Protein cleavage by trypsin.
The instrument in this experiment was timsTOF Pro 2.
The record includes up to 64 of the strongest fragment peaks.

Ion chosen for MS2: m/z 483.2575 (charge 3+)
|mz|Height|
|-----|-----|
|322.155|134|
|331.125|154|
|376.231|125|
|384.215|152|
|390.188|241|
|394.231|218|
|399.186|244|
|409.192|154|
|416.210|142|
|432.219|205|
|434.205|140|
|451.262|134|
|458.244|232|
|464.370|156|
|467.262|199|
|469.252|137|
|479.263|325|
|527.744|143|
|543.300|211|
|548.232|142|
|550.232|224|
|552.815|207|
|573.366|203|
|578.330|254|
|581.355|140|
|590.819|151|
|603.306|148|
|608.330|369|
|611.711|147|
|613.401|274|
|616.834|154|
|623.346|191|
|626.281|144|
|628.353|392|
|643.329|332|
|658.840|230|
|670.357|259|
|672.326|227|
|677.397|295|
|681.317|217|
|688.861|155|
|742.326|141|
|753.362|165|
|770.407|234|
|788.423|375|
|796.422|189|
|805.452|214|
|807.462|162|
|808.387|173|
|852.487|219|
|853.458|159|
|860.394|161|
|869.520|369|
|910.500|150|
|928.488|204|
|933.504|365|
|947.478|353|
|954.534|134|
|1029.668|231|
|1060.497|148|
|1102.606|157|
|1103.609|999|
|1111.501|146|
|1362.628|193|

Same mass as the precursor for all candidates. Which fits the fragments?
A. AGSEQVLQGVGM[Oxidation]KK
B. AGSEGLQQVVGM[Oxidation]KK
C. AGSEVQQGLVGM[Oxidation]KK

Choice B (AGSEGLQQVVGM[Oxidation]KK).

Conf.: very strong
Peak assignments: 479.26 [y4]; 578.33 [y5 +V]; 677.40 [y6 +V]; 805.45 [y7 +Q]; 933.50 [y8 +Q]; 467.26 [y8^2+]; 1103.61 [y10 +GL]; 616.83 [y11^2+ +E]; 688.86 [y13^2+ +GS]; 613.40 [y6-CH4SO]; 788.42 [y7-NH3]; 869.52 [y8-CH4SO]; 626.28 [b7-NH3]; 331.13 [int. GSEG]